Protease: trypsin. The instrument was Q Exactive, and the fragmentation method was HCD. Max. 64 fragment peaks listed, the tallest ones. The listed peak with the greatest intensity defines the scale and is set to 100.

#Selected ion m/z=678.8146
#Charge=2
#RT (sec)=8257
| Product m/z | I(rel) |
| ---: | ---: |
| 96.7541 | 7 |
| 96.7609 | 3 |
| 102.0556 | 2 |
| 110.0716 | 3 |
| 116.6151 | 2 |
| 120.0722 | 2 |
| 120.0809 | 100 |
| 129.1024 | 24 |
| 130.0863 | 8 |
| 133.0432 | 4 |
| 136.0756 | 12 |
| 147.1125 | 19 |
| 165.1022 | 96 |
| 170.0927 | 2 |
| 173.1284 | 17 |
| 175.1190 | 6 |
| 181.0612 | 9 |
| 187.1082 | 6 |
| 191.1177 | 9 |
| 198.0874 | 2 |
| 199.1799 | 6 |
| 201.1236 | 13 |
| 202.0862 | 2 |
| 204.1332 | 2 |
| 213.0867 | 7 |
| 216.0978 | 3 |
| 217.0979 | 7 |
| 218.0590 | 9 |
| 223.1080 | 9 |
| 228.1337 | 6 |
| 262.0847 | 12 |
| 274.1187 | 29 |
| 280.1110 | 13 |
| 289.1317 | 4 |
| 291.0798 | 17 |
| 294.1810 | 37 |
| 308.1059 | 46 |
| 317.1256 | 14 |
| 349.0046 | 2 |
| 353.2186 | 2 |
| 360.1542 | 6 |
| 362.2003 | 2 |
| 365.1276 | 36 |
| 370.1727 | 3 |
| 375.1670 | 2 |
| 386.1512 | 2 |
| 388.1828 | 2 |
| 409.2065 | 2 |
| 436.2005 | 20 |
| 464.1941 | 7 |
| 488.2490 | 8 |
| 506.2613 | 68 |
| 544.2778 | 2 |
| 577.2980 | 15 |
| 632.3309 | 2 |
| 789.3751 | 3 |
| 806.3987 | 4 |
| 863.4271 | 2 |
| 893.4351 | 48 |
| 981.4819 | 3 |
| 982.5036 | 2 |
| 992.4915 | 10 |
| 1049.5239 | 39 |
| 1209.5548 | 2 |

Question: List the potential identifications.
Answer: FC(cam)GVSQTAPDFK
Confidence: 99%

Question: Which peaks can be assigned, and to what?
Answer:
| m/z | ion |
|---|---|
| 147.11 | y(1) |
| 294.18 | y(2) |
| 409.21 | y(3) |
| 506.26 | y(4) |
| 577.30 | y(5) |
| 806.40 | y(7) |
| 893.44 | y(8) |
| 1049.52 | y(10) |
| 1209.55 | y(11) |
| 308.11 | b(2) |
| 365.13 | b(3) |
| 464.19 | b(4) |
| 129.10 | y(1)-H2O |
| 130.09 | y(1)-NH3 |
| 488.25 | y(4)-H2O |
| 789.38 | y(7)-NH3 |
| 280.11 | a(2) |
| 436.20 | a(4) |
| 187.11 | internal VS |
| 198.09 | internal SQ-H2O |
| 213.09 | internal PD |
| 216.10 | internal SQ |
| 218.06 | internal C(cam)G |
| 317.13 | internal C(cam)GV |
| 360.15 | internal PDF |
| 388.18 | internal SQTA |
| 120.08 | immonium F |
| 133.04 | immonium C(cam) |

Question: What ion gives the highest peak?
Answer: The ion at m/z 120.0809 is immonium F, corresponding to the immonium ion of phenylalanine.